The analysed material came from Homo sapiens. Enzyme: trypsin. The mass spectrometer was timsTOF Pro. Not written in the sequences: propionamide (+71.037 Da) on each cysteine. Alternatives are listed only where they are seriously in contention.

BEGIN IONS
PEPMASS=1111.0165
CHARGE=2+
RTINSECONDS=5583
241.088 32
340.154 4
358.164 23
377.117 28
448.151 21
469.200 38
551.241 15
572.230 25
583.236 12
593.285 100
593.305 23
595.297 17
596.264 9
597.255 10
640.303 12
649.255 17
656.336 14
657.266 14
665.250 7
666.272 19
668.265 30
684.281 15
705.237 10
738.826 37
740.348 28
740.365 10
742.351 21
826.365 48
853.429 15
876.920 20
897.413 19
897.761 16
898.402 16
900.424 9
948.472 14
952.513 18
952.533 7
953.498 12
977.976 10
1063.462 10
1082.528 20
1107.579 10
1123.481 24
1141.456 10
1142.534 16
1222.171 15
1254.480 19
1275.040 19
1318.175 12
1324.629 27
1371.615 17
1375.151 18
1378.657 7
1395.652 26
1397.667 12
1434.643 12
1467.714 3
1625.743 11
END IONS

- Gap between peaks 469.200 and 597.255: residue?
  gap=128.055; residue=glutamine (Q); residue mass=128.059

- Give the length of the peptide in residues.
  19 amino acid residues.

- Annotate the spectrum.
  340.154,b3
469.200,b4
593.285,y4
597.255,b5
666.272,b6-H2O
684.281,b6
740.348,y5
826.365,b8
853.429,y6
876.920,y15++
952.513,y7
1324.629,y10
1378.657,y11-NH3
1395.652,y11

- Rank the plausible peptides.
  [Gln->pyro-Glu]-QVEEQSAAANEEVLFPFCR
Probability: 99%

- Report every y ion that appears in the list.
  y4, y5, y6, y7, y10, y11 and y15.

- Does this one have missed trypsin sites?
  None present.

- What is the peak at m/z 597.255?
  The signal at m/z 597.255 is annotated b5: the first 5 residues (QVEEQ), charge 1+.

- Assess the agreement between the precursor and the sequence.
  Expected m/z 1111.0151; deviation +1.2 ppm.